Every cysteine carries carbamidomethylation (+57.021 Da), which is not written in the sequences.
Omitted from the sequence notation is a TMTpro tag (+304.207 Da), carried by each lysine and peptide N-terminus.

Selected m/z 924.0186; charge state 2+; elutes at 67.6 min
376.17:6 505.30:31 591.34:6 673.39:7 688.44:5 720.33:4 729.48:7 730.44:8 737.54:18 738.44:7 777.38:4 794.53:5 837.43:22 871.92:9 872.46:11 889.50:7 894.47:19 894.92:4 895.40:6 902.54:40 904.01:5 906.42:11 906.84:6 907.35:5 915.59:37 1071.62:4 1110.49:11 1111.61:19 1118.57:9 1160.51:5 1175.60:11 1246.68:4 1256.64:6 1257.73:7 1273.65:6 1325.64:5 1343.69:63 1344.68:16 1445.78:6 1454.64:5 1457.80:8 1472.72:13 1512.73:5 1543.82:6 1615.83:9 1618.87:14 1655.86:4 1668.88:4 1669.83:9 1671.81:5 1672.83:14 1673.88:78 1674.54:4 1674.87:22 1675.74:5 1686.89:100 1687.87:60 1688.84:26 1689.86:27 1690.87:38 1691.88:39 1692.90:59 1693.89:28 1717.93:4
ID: KGEFWTVTDR (prob. 90%)
Modifications: only the fixed ones
Elemental formula: C72[13C]14H133N17[15N]4O23
Share of listed intensity explained: 8%
Precursor neutral mass: 1846.023 Da
Annotation: 591.34 is y(5) | 737.54 is b(1) | 738.44 is b(1)+i | 794.53 is b(2) | 906.42 is b(3)-NH3 or y(7)-H2O | 1110.49 is y(9) | 1256.64 is b(5) | 1655.86 is b(9)-NH3 | 1672.83 is b(9)

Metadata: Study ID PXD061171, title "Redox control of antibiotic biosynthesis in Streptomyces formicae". The material is from Streptomyces formicae. Recorded for this sample: material: whole-cell biomass; medium: SFM agar; time: 5 days growth. The proteins were cleaved with trypsin. MS/MS on Orbitrap Eclipse, fragmentation by CID. Fragment m/z values are accurate only to about 0.5.